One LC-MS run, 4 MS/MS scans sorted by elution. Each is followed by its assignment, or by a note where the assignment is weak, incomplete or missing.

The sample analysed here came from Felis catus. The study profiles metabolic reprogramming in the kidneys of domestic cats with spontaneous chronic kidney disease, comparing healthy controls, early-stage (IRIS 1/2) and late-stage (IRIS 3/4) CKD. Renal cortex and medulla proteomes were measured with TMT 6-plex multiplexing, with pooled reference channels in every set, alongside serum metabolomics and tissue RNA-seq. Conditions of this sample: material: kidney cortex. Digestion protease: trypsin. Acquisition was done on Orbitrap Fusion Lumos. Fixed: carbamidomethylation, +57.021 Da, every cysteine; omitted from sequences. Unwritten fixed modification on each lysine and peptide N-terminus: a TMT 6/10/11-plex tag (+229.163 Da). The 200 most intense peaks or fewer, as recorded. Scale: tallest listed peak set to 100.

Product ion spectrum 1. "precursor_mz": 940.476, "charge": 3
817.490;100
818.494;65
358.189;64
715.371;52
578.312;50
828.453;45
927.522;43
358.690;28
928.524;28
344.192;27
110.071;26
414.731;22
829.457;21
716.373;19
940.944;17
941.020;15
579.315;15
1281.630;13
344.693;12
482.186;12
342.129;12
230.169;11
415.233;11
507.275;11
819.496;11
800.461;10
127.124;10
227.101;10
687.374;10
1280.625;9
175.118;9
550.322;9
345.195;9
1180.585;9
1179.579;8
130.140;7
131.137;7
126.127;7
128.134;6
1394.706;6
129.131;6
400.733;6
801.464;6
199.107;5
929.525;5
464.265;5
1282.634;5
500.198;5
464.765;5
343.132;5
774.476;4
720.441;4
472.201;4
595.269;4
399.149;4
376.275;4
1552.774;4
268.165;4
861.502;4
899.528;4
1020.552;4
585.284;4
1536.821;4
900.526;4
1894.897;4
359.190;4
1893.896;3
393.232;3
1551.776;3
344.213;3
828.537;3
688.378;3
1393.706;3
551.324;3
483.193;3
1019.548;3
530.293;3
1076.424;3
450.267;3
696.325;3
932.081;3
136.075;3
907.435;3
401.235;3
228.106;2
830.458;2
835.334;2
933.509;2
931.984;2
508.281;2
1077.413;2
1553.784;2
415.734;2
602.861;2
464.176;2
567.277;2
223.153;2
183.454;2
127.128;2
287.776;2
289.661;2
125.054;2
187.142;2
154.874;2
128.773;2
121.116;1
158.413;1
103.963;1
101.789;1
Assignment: YNAHLVPEDGTLTCSDPGIYVLR 99%
Peak annotations:
110.071 → immonium H
126.127 → reporter
127.124 → reporter
127.128 → reporter
128.134 → reporter
129.131 → reporter
130.140 → reporter
131.137 → reporter
136.075 → immonium Y
175.118 → y(1)+
199.107 → int PE-CO
227.101 → int PE
228.106 → int PE M+1
230.169 → whole tag
268.165 → int PGI
342.129 → int PED
343.132 → int PED M+1
358.189 → b(4)++
358.690 → b(4)++ M+1
359.190 → b(4)++ M+2
393.232 → b(1)+
399.149 → int PEDG
400.733 → y(7)-NH3++
401.235 → y(7)-NH3++ M+1
414.731 → b(5)++
415.233 → b(5)++ M+1
415.734 → b(5)++ M+2
464.265 → b(6)++
464.765 → b(6)++ M+1
500.198 → int PEDGT
507.275 → b(2)+
508.281 → b(2)+ M+1
530.293 → int PGIYV
550.322 → a(3)+
551.324 → a(3)+ M+1
578.312 → b(3)+
579.315 → b(3)+ M+1
687.374 → a(4)+
688.378 → a(4)+ M+1
715.371 → b(4)+
716.373 → b(4)+ M+1
720.441 → y(6)+
800.461 → y(7)-NH3+
801.464 → y(7)-NH3+ M+1
817.490 → y(7)+
818.494 → y(7)+ M+1
819.496 → y(7)+ M+2
828.453 → b(5)+
829.457 → b(5)+ M+1
830.458 → b(5)+ M+2
899.528 → a(6)+
900.526 → a(6)+ M+1
927.522 → b(6)+
928.524 → b(6)+ M+1
929.525 → b(6)+ M+2
1019.548 → y(9)+
1179.579 → y(10)+
1180.585 → y(10)+ M+1
1280.625 → y(11)+
1281.630 → y(11)+ M+1
1282.634 → y(11)+ M+2
1393.706 → y(12)+
1551.776 → y(14)+
1552.774 → y(14)+ M+1
1553.784 → y(14)+ M+2

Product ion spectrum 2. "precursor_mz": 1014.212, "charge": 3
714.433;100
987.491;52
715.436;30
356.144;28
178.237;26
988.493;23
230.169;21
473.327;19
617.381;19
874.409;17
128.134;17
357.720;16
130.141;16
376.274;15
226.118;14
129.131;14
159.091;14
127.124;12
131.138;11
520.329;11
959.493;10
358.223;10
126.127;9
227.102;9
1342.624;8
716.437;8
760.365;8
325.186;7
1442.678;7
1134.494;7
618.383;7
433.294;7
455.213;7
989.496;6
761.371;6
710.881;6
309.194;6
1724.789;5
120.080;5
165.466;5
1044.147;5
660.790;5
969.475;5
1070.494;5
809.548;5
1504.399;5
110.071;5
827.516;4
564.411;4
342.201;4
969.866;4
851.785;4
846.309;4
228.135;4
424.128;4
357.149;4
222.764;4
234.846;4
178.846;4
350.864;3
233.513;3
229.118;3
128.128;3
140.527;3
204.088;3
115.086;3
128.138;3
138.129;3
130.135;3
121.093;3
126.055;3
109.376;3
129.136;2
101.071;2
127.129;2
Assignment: QEGTDGGLPEEVLFGNLDLLPPSGK 90%
Peak annotations:
101.071 → immonium Q
120.080 → immonium F
126.127 → reporter
127.124 → reporter
127.129 → reporter
128.128 → reporter
128.134 → reporter
128.138 → reporter
129.131 → reporter
129.136 → reporter
130.135 → reporter
130.141 → reporter
131.138 → reporter
227.102 → int PE
228.135 → int NL
229.118 → int EV
230.169 → whole tag
309.194 → y(4)++
325.186 → int GGLP
342.201 → int EVL
356.144 → int PEE
357.149 → int PEE M+1
357.720 → y(5)++
358.223 → y(5)++ M+1
376.274 → y(1)+
433.294 → y(2)+
455.213 → int PEEV
520.329 → y(3)+
617.381 → y(4)+
618.383 → y(4)+ M+1
714.433 → y(5)+
715.436 → y(5)+ M+1
716.437 → y(5)+ M+2
760.365 → b(5)+
761.371 → b(5)+ M+1
827.516 → y(6)+
874.409 → b(7)+
959.493 → a(8)+
969.475 → b(8)-H2O+
987.491 → b(8)+
988.493 → b(8)+ M+1
989.496 → b(8)+ M+2
1342.624 → b(11)+

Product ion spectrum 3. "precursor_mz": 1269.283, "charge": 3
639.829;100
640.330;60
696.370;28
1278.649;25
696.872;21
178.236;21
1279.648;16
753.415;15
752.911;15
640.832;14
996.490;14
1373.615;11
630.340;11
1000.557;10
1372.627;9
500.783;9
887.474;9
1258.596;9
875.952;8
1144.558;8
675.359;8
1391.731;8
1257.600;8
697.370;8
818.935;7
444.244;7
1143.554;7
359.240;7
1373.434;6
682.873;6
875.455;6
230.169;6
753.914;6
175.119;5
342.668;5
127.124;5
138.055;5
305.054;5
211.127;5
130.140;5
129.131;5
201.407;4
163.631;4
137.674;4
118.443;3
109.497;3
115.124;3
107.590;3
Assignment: REDSVALYDIIMNAGQEEGIDNFGTYAMNALR 90%
Peak annotations:
127.124 → reporter
129.131 → reporter
130.140 → reporter
175.119 → y(1)+
230.169 → whole tag
359.240 → y(3)+
444.244 → b(6)++
500.783 → b(7)++
630.340 → b(3)+
639.829 → b(9)++
640.330 → b(9)++ M+1
640.832 → b(9)++ M+2
675.359 → y(6)+
696.370 → b(10)++
696.872 → b(10)++ M+1
697.370 → b(10)++ M+2
752.911 → b(11)++
753.415 → b(11)++ M+1
753.914 → b(11)++ M+2
875.455 → b(13)++
875.952 → b(13)++ M+1
887.474 → b(6)+
996.490 → y(9)+
1000.557 → b(7)+
1143.554 → y(10)+
1144.558 → y(10)+ M+1
1257.600 → y(11)+
1258.596 → y(11)+ M+1
1278.649 → b(9)+
1279.648 → b(9)+ M+1
1372.627 → y(12)+
1391.731 → b(10)+

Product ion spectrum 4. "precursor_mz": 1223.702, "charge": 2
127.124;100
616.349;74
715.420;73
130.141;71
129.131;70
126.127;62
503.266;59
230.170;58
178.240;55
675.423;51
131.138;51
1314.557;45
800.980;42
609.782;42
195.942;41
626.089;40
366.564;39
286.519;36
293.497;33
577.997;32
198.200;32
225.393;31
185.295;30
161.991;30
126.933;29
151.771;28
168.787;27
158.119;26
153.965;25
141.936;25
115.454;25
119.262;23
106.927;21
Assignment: SGELVVQALEQFAAVVEAK 60%
Peak annotations:
126.127 → reporter
127.124 → reporter
129.131 → reporter
130.141 → reporter
131.138 → reporter
230.170 → whole tag
503.266 → b(3)+
616.349 → b(4)+
675.423 → y(4)+
715.420 → b(5)+